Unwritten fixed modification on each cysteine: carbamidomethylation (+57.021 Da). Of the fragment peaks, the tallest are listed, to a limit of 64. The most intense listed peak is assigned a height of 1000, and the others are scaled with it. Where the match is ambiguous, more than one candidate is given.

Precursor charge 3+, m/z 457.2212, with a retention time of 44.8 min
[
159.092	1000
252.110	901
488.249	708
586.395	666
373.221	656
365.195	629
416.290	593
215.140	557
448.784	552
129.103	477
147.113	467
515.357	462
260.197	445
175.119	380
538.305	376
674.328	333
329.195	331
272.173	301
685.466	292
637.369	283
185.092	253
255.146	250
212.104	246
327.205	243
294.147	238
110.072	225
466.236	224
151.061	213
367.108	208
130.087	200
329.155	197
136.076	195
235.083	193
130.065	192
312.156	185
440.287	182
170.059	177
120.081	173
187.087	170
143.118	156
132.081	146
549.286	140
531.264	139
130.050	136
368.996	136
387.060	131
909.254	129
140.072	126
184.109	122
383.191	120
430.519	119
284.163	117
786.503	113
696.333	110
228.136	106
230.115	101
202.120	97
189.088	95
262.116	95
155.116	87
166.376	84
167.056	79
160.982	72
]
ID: NHITTEWDTPR (confidence 99%)
PTMs: none; Formula: C59H88N18O20; Mass error: -0.3 ppm; Precursor neutral mass: 1368.642 Da
Matched peaks: y(1) (175.119); y(2) (272.173); y(3) (373.221); y(4) (488.249); y(5) (674.328); b(2) (252.110); b(3) (365.195); b(6) (696.333); y(2)-NH3 (255.146); y(5)-NH3 2+ (329.155); b(2)-NH3 (235.083); Imm-H (110.072); Imm-W (159.092)

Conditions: Source organism: Arabidopsis thaliana. Recorded for this sample: genotype: PRR9:PRR9-GFP transgenic; material: seedlings; treatment: blue light 40 µmol m-2 s-1; time: 5 h blue light from ZT0 (ZT5); medium: MS medium with 3% sucrose; extract: GFP-Trap immunoprecipitation of PRR9-GFP, on-bead trypsin digest. Proteins were digested with trypsin. Mass spectrometer: Orbitrap Fusion Lumos. Fragmentation method: HCD.